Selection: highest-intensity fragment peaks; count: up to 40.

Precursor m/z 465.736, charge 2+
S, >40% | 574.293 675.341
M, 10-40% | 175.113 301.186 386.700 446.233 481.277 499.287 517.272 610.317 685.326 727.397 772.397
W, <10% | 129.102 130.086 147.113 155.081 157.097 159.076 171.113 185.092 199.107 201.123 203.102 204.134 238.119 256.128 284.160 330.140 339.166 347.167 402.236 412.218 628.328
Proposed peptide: TGPTGAVGDR, 99%
Mods: none
Calculated mass: 929.4567 Da
Cleavages seen: 6 of 9
Protein's organism: Homo sapiens
Order taken from the database: T1-G2, G8-R10
Explained peaks: 129.10 = VG-CO internal, 155.08 = GP internal, 157.10 = VG internal, 159.08 = b2, 171.11 = AV internal, 199.11 = PT internal, 238.12 = b3-H2O, 256.13 = b3, 330.14 = y3-NH3, 339.17 = b4-H2O, 347.17 = y3, 386.70 = y8^2, 446.23 = y4, 517.27 = y5, 574.29 = y6, 675.34 = y7, 772.40 = y8

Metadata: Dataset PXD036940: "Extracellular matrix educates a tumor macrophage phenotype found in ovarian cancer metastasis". This sample is of Homo sapiens origin. Conditions of this sample: clinical group: ovarian cancer metastasis; extract: ECM enrichment, urea solubilization, trypsin digest. Protein digestion was performed with trypsin. Analysis was carried out on Q Exactive.